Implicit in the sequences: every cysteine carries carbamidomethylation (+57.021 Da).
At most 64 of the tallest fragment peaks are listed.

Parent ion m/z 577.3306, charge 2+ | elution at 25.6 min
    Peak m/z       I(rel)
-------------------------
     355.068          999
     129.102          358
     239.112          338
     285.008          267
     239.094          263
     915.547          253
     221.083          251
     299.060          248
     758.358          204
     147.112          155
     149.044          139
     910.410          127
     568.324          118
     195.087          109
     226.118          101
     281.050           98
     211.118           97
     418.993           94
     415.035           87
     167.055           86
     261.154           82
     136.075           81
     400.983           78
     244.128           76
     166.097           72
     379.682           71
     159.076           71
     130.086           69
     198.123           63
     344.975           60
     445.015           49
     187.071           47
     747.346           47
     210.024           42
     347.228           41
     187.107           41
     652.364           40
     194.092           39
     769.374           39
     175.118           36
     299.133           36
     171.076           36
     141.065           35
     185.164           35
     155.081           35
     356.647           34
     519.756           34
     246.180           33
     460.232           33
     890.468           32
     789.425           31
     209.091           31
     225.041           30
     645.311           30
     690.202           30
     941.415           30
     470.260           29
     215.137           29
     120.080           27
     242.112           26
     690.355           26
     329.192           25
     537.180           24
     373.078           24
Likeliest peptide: HTPTGTLVTVK
Probability: 90%
PTMs: none; Molecular formula: C51H88N14O16; Theoretical neutral mass: 1152.6503 Da; Explained intensity: 25%; Backbone bonds with an ion: 4 of 10; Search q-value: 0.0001; Source protein: STE20-related kinase adapter protein beta (Stradb, Q8K4T3); Position in protein: 79-89; Taxon: Mus musculus; Order not fixed by the main ion series: H1-T2, P3-V8
Peak identities: y1-18 at 129.102 | y1-17 at 130.086 | y1 at 147.112 | a2 at 211.118 | b2 at 239.112 | y2 at 246.180 | y3 at 347.228 | precursor-18^2 at 568.324 | b7-18 at 690.355 | b8-18 at 789.425 | b9-18 at 890.468 | y9 at 915.547

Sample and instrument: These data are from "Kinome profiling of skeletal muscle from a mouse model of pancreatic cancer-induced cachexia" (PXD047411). The sample material stems from Mus musculus. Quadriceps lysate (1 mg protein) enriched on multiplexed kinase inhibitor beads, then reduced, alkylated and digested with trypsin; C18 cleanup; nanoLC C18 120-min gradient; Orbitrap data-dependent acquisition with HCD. Experimental condition: strain: C57BL/6J; material: quadriceps muscle; extract: multiplexed kinase inhibitor bead enrichment. Protein cleavage by trypsin. Instrument: Q Exactive HF, HCD.